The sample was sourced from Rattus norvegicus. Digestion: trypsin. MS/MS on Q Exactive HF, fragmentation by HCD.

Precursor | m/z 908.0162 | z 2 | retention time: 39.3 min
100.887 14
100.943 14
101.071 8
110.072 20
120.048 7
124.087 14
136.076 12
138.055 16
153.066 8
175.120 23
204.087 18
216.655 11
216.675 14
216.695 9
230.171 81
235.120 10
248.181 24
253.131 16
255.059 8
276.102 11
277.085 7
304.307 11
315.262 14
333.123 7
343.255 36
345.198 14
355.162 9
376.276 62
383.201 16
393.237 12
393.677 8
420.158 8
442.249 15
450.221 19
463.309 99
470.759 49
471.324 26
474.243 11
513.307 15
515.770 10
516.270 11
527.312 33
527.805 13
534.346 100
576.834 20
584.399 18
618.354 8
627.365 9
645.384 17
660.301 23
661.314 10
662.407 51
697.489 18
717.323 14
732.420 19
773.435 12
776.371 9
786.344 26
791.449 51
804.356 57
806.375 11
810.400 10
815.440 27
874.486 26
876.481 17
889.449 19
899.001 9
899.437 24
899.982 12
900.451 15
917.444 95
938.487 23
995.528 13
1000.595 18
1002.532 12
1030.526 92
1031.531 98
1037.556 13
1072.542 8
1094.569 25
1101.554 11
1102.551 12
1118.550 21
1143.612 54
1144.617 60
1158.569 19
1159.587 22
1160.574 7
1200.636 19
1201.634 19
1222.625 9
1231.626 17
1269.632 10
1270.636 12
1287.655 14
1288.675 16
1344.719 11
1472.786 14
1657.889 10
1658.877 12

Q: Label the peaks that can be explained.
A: 175.12: y1, 815.44: y8, 1031.53: y10, 516.27: y10²⁺, 1118.55: y11, 1231.63: y12, 1344.72: y13, 1472.79: y14, 343.26: b1, 471.32: b2, 584.40: b3, 697.49: b4, 1000.60: b7, 383.20: y3-NH3, 315.26: a1, 899.00: precursor-H2O²⁺, 101.07: imm. Q, 230.17: whole tag

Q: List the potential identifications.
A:
- [TMT6plex]-IQIISTDSAVASPQR, 99%

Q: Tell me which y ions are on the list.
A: y1, y8, y10, y11, y12, y13 and y14.

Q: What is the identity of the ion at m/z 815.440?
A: m/z 815.440 represents y8, namely the last 8 residues (SAVASPQR), charge 1+.